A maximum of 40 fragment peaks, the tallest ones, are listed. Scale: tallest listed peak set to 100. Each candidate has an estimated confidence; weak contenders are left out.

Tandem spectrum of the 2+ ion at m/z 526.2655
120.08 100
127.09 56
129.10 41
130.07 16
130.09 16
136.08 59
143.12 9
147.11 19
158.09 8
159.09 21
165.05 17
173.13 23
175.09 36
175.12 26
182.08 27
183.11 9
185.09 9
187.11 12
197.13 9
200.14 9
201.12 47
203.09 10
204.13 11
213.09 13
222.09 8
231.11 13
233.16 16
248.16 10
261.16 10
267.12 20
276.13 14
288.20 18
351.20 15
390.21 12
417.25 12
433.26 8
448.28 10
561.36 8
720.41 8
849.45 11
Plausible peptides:
1. AMEAANLFGK, 99%
Modifications: none
Elemental formula: C46H74N12O14S
Calculated mass: 1050.5168 Da
Explained intensity: 35%
Bond coverage: 5 of 9
Specificity: one end was not made by the enzyme
Residues whose order the peaks leave open: A1-M2, A4-L7
Peak assignments: Imm-F = 120.08, y1-H2O = 129.10, y1-NH3 = 130.09, y1 = 147.11, a2 = 175.09, y2-NH3 = 187.11, b2 = 203.09, y2 = 204.13, y3 = 351.20, y7 = 720.41, y8 = 849.45

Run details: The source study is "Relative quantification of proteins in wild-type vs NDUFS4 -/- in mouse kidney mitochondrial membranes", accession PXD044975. Sample organism: Mus musculus. The sample: material: kidney mitochondrial membranes; genotype: wild type; health: healthy; time: age 4-5 weeks. The digesting enzyme was trypsin. Run on Q Exactive HF, fragmented with HCD.